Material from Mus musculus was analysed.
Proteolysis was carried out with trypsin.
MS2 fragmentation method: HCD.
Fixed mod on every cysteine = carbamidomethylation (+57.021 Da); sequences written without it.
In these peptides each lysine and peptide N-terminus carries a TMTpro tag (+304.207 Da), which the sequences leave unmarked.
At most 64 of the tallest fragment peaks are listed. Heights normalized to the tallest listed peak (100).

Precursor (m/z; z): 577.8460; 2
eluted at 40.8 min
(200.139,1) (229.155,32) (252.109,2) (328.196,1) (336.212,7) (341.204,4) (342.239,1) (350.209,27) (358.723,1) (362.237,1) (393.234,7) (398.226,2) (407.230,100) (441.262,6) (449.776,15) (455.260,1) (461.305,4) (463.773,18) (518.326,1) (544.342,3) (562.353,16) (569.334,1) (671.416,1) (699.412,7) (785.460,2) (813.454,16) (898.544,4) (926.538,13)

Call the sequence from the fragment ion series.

Precursor neutral mass is 1153.677 Da (m/z 577.8460, charge state 2+).

b ladder, starting at 1.007 for a proton, read from the N-terminus:
b1 362.237: +361.230 = G with the terminal +304.21
b2 461.305: +99.068 = V
b3 562.353: +101.048 = T
b4 699.412: +137.059 = H
b5 813.454: +114.042 = N
b6 926.538: +113.084 = L/I
Gap between the last b ion and the whole peptide (MH+, less water): 210.14 = a gap (could be L/I + P, in either order)

Partial sequence: GVTHNL[gap 210.14]. L stands for leucine or isoleucine, which have the same mass.

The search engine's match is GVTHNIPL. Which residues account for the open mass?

PL accounts for the 210.14 gap (calc. 210.137).
The whole peptide comes to 1153.678 Da, against 1153.677 measured.

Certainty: confident
Matched peaks: y2 at 229.16, y3 at 342.24, b1 at 362.24, b2 at 461.31, b3 at 562.35, b4 at 699.41, b4++ at 350.21, b5 at 813.45, b5++ at 407.23, b6 at 926.54, b6++ at 463.77, b3-H2O at 544.34, b4-H2O++ at 341.20, b5-H2O++ at 398.23, b6-NH3++ at 455.26, a4 at 671.42, a5 at 785.46, a6 at 898.54, parent-NH3++ at 569.33, int(HN) at 252.11